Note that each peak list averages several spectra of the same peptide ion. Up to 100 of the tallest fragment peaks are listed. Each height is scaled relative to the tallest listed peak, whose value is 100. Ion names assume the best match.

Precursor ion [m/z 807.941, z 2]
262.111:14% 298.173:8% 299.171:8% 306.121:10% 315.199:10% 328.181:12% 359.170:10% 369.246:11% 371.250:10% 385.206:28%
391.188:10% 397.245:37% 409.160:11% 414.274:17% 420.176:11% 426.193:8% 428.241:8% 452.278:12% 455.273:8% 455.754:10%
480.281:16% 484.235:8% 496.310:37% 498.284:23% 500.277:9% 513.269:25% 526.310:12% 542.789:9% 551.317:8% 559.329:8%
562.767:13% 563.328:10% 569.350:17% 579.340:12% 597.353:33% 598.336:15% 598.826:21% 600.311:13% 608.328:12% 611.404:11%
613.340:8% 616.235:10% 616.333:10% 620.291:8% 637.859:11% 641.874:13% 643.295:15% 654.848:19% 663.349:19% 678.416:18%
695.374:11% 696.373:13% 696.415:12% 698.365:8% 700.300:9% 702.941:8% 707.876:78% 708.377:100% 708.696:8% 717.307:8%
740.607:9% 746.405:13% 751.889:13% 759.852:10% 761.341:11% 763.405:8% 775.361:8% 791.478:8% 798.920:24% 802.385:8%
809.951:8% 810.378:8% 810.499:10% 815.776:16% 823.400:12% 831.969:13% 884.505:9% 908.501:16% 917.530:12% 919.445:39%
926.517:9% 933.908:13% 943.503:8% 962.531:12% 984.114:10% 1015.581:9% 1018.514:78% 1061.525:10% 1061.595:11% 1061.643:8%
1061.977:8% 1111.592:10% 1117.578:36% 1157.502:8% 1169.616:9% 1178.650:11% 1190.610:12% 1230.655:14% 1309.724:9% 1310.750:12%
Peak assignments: 298.17 = b3; 306.12 = y3; 385.21 = b4; 397.25 = int. PSLV; 480.28 = b5-H2O; 496.31 = int. PSLVV; 498.28 = b5; 513.27 = int. VIYH; 569.35 = a6; 579.34 = b6-H2O; 597.35 = b6; 598.83 = b11(2+); 643.30 = y6; 678.42 = b7-H2O; 696.42 = b7; 707.88 = y13(2+); 708.38 = y13(2+) 13C; 763.41 = b14(2+); 791.48 = b8-H2O; 798.92 = precursor-H2O(2+); 919.45 = y8; 1018.51 = y9; 1117.58 = y10; 1178.65 = b11-H2O; 1230.66 = y11; 1309.72 = b12
Ranking:
#1 LSPSLVVIYHSISEA (secure, 99%)
Mods: none | Bonds covered: 10 of 14

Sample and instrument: Organism: Zea mays. Ions fragmented via CID.